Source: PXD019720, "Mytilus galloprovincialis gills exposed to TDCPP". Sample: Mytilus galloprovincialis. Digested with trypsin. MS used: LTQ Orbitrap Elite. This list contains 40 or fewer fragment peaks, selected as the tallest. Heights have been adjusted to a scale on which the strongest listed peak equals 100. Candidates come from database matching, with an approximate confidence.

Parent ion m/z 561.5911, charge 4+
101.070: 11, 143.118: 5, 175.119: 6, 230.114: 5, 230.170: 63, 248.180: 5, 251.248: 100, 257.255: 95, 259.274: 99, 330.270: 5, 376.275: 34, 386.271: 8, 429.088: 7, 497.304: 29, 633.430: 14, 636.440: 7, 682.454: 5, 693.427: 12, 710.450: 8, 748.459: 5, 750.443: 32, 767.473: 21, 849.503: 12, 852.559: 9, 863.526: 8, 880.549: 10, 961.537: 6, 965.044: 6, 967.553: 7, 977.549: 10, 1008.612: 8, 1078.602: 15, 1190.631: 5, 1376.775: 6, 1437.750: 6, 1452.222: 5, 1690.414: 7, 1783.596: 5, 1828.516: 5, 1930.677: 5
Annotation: 376.275 (y1); 386.271 (b1); 710.450 (b4); 767.473 (b5); 880.549 (b6); 1008.612 (b7); 497.304 (b2-NH3); 693.427 (b4-NH3); 750.443 (b5-NH3); 863.526 (b6-NH3); 682.454 (a4); 852.559 (a6); 101.070 (immonium Q); 230.170 (whole tag)
Interpretation: [TMT6plex]-RQPVGIQTQTDGK[TMT6plex]K[TMT6plex] (confidence 90%)
Mods: a TMT 6/10/11-plex tag on the N-terminus, a TMT 6/10/11-plex tag on K13 and a TMT 6/10/11-plex tag on K14 | Theoretical neutral mass: 2242.3366 Da | Explained intensity: 36% | Backbone bonds with an ion: 6 of 13 | Protein match: Heat shock 70 kDa protein 12A (MGAL_10B064929, A0A8B6EAZ3) | Position in protein: 214-227 | Organism: Mytilus galloprovincialis